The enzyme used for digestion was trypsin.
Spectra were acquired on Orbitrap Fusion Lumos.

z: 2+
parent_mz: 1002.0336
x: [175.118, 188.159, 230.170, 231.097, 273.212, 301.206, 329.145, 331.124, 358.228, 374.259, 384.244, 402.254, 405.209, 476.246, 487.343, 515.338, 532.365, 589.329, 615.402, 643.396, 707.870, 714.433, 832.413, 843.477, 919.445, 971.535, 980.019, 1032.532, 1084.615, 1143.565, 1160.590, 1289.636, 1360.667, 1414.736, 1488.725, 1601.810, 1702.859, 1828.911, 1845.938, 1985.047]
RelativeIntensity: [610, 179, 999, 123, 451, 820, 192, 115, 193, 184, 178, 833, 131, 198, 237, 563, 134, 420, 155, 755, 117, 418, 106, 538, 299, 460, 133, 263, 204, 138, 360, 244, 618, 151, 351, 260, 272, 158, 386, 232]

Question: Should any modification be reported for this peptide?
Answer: Yes, a TMT 6/10/11-plex tag on the N-terminus.

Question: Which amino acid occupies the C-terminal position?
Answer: Arginine (R).

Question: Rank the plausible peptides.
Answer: [+229.1629]-ATLQAEQLSNELATER
Posterior probability: 99%

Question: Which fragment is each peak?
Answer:
  175.118 y1
  405.209 y3
  476.246 y4
  589.329 y5
  832.413 y7
  919.445 y8
  1032.532 y9
  1160.590 y10
  1289.636 y11
  1360.667 y12
  1488.725 y13
  1601.810 y14
  1702.859 y15
  301.206 b1
  402.254 b2
  515.338 b3
  643.396 b4
  714.433 b5
  843.477 b6
  971.535 b7
  1084.615 b8
  1414.736 b11
  1143.565 y10-NH3
  384.244 b2-H2O
  273.212 a1
  374.259 a2
  487.343 a3
  615.402 a4
  231.097 int. TE
  329.145 int. QAE
  331.124 int. SNE
  230.170 whole tag

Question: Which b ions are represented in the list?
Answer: b1, b2, b3, b4, b5, b6, b7, b8 and b11.